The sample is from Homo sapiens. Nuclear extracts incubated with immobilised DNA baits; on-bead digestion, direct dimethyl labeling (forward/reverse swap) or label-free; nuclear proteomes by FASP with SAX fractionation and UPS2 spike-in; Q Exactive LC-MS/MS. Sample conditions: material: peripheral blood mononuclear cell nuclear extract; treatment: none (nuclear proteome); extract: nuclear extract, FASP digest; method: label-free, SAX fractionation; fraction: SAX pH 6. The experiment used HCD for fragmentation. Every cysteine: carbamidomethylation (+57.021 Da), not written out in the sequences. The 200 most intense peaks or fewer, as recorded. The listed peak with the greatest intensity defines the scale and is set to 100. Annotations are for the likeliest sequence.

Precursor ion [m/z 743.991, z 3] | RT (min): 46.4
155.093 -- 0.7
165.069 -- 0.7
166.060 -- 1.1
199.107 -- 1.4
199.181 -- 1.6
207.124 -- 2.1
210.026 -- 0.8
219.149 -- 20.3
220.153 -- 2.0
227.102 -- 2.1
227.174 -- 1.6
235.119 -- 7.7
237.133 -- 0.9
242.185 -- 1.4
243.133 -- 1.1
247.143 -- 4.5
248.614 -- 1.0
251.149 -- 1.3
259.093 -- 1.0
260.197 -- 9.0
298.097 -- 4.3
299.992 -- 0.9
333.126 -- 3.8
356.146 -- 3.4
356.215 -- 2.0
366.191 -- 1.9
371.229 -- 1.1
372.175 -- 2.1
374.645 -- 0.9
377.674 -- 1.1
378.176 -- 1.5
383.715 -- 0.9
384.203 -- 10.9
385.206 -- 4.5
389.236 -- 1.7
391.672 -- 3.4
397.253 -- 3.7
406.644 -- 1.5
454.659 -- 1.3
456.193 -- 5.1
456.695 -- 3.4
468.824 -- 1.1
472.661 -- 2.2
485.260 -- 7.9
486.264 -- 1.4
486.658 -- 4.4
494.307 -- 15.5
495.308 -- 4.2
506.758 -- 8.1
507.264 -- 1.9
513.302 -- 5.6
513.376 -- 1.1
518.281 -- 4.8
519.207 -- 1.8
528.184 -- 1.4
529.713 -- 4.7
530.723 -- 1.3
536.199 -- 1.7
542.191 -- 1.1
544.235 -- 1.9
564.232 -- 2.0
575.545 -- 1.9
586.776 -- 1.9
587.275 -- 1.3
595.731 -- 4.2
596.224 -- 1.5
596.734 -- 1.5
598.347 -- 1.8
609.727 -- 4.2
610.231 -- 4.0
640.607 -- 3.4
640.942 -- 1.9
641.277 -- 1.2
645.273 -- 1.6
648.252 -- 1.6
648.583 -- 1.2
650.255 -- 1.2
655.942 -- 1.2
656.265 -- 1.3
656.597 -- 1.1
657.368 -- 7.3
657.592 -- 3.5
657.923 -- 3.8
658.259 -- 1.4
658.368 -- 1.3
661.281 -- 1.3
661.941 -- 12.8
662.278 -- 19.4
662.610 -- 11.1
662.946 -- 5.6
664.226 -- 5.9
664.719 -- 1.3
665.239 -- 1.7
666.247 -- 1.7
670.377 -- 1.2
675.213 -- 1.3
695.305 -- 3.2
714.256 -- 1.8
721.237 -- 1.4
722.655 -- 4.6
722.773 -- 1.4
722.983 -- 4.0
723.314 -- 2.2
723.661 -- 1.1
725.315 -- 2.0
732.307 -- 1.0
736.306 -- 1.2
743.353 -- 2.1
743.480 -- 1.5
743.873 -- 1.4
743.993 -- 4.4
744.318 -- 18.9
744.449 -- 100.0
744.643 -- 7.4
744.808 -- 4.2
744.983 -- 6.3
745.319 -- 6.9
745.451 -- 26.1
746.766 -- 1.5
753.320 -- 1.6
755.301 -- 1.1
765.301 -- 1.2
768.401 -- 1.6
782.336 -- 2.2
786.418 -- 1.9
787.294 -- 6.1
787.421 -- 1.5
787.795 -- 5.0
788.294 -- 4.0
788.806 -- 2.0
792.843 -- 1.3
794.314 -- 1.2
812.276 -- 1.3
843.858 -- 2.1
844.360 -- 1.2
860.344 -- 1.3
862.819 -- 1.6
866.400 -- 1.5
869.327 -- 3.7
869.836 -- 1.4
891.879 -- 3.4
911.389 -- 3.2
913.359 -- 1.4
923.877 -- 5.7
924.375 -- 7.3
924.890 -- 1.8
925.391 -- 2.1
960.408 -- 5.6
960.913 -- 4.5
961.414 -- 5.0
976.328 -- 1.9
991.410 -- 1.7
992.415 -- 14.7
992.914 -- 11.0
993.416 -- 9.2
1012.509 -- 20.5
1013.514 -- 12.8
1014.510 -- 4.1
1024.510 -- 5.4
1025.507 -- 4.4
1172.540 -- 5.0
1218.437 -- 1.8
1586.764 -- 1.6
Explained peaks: {"260.197": "y2 +LK", "397.253": "y3 +H", "494.307": "y4 +P", "657.368": "y5 +Y", "786.418": "y6 +E", "1012.509": "y8 +PE", "506.758": "y8²⁺", "1172.540": "y9 +C", "586.776": "y9²⁺", "843.858": "y13²⁺", "923.877": "y14²⁺ +C", "992.415": "y15²⁺ +H", "661.941": "y15³⁺", "247.143": "b2 +FV", "384.203": "b3 +H", "544.235": "b4 +C", "645.273": "b5 +T", "782.336": "b6 +H", "391.672": "b6²⁺", "911.389": "b7 +E", "456.193": "b7²⁺", "529.713": "b8²⁺ +M(ox)", "1218.437": "b9 +C", "609.727": "b9²⁺", "722.773": "b11²⁺ +PE", "787.294": "b12²⁺ +E", "242.185": "y2-H2O", "768.401": "y6-H2O", "891.879": "y14-CH4SO²⁺", "960.408": "y15-CH4SO²⁺", "366.191": "b3-H2O", "219.149": "a2", "356.215": "a3", "722.655": "precursor-CH4SO³⁺", "199.107": "internal PE-CO", "207.124": "internal PH-CO", "227.102": "internal PE", "235.119": "internal PH", "237.133": "internal VH", "251.149": "internal HL", "259.093": "internal EE", "298.097": "internal HC", "356.146": "internal PEE", "519.207": "internal PEEY", "528.184": "internal CTHE", "536.199": "internal HCTH", "753.320": "internal PEEYPH", "220.153": "a2 isotope", "385.206": "b3 isotope", "456.695": "b7²⁺ isotope", "495.308": "y4 isotope", "507.264": "y8²⁺ isotope", "587.275": "y9²⁺ isotope", "610.231": "b9²⁺ isotope", "662.278": "y15³⁺ isotope", "662.610": "y15³⁺ 2nd isotope", "662.946": "y15³⁺ 3rd isotope", "722.983": "precursor-CH4SO³⁺ isotope", "723.314": "precursor-CH4SO³⁺ 2nd isotope", "787.421": "y6 isotope", "787.795": "b12²⁺ isotope", "788.294": "b12²⁺ 2nd isotope", "844.360": "y13²⁺ isotope", "924.375": "y14²⁺ isotope", "960.913": "y15-CH4SO²⁺ isotope", "961.414": "y15-CH4SO²⁺ 2nd isotope", "992.914": "y15²⁺ isotope", "993.416": "y15²⁺ 2nd isotope", "1013.514": "y8 isotope", "1014.510": "y8 2nd isotope"}
Match: FVHCTHEM(ox)CPEEYPHLK
Probability correct: 99%
Molecular formula: C97H140N26O29S3
Share of listed intensity explained: 52%
From protein: Nck-associated protein 1-like (NCKAP1L, P55160)
Protein positions: 575-591
Order not shown by the fragments: F1-V2, P10-E11, L16-K17